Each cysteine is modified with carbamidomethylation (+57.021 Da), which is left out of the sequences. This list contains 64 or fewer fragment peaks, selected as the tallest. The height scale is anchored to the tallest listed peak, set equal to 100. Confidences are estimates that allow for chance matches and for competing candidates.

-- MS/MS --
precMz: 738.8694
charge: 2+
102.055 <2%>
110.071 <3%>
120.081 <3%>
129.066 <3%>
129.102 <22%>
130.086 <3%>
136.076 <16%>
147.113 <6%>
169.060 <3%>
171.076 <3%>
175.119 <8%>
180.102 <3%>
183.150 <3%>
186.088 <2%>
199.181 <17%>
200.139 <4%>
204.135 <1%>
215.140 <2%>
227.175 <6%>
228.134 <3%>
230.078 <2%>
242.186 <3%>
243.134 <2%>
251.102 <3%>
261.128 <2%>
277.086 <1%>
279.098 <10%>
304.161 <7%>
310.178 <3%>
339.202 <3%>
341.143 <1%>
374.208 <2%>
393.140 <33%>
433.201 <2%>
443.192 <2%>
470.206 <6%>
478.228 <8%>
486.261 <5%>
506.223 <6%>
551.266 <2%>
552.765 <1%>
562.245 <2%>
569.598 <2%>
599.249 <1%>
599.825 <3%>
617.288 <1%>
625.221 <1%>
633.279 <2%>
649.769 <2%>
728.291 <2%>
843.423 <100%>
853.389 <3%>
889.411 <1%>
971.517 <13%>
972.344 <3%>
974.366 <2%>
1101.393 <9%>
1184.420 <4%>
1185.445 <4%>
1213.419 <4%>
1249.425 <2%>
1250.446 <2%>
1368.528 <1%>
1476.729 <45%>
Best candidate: YDNLKPIAEEER, very high, 99%
Chemical formula: C64H101N17O23; Calculated mass: 1475.7256 Da; Precursor mass error: -0.9 ppm; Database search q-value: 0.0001; From protein: ATP synthase F(0) complex subunit e, mitochondrial (atp5meb, Q08C42); Residues: 30-41; Taxon: Danio rerio; Neutral mass: 1475.724 Da
Fragment matches:
m/z 175.12: y1
m/z 304.16: y2
m/z 433.20: y3
m/z 562.25: y4
m/z 633.28: y5
m/z 843.42: y7
m/z 971.52: y8
m/z 486.26: y8²⁺
m/z 599.83: y10²⁺
m/z 279.10: b2
m/z 393.14: b3
m/z 506.22: b4
m/z 617.29: b5-NH3
m/z 251.10: a2
m/z 478.23: a4
m/z 1476.73: precursor
m/z 200.14: int(NL-CO)
m/z 228.13: int(NL)
m/z 230.08: int(DN)
m/z 242.19: int(LK)
m/z 102.06: imm E
m/z 136.08: imm Y

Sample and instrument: In terms of species, the sample is from Danio rerio. The sample: material: larval heads. Enzymatic digestion was performed using trypsin. Tandem mass spectra were obtained on Q Exactive. Charge deconvolution was applied to those fragments whose charge was readable.